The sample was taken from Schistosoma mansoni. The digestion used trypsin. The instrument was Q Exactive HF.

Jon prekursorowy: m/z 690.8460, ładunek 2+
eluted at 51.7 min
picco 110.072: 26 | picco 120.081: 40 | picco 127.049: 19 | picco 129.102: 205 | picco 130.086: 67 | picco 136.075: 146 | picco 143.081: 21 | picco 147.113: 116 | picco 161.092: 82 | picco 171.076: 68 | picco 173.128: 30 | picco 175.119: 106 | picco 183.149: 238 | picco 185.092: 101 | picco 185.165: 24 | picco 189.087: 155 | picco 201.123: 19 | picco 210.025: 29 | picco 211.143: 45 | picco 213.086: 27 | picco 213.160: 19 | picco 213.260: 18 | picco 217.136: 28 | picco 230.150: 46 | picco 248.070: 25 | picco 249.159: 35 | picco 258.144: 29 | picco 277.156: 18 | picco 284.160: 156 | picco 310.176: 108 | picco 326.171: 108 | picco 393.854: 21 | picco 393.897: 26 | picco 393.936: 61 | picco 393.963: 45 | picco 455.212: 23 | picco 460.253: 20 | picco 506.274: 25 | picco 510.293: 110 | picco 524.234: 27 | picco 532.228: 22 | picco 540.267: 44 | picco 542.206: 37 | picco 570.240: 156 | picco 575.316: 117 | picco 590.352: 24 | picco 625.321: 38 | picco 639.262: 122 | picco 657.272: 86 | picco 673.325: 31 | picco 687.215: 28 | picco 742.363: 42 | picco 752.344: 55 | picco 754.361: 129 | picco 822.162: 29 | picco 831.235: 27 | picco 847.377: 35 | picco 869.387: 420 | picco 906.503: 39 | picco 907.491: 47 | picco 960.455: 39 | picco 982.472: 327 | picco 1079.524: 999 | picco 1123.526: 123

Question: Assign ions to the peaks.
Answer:
129.10  y_1-H2O
130.09  y_1-NH3
136.08  immonium Y
147.11  y_1
161.09  a_2
171.08  b_2-H2O
173.13  int. SL-CO
183.15  int. LP-CO
189.09  b_2
201.12  int. SL
211.14  int. LP
249.16  int. IY-CO
277.16  int. IY
284.16  b_3-H2O
310.18  y_2
326.17  int. PLD
455.21  int. PLDE
510.29  y_4
540.27  y_9^2+
570.24  int. PLDED
625.32  y_5
657.27  int. PLDEDS
754.36  y_6
869.39  y_7
982.47  y_8
1079.52  y_9

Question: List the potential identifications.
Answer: TSLPLDEDSIYK
Match probability: 99%
Other possibilities: none in contention

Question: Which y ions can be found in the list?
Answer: y1, y2, y4, y5, y6, y7, y8 and y9.